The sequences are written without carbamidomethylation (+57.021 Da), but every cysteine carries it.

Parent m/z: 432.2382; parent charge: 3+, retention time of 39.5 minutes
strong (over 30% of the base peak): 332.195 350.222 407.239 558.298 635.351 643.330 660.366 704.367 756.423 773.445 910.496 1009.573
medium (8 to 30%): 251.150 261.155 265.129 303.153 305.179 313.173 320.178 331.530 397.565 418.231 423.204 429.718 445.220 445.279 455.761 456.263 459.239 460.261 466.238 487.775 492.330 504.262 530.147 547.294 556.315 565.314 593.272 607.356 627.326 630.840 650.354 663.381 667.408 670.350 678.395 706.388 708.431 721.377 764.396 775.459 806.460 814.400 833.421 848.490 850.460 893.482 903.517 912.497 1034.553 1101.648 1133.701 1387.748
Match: DGLVHISQIANK
How sure: very strong
Runners-up: none close
PTMs: none | Elemental formula: C56H95N17O18 | Error: -8.7 ppm | Share of listed intensity explained: 48% | Backbone bonds with an ion: 7 of 11 | Measured neutral mass: 1293.693 Da
Peaks accounted for: 261.16 = y2, 332.20 = y3, 445.28 = y4, 660.37 = y6, 773.45 = y7, 910.50 = y8, 455.76 = y8++, 1009.57 = y9, 635.35 = b6, 1034.55 = b10, 556.32 = y5-NH3, 643.33 = y6-NH3, 756.42 = y7-NH3, 893.48 = y8-NH3, 504.26 = b5-H2O, 704.37 = b7-H2O, 833.42 = b8-NH3, 607.36 = a6, 251.15 = internal-HI, 407.24 = internal-GLVH, 466.24 = internal-HISQ

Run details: Digestion was done with trypsin. Tandem mass spectra were obtained on timsTOF Pro.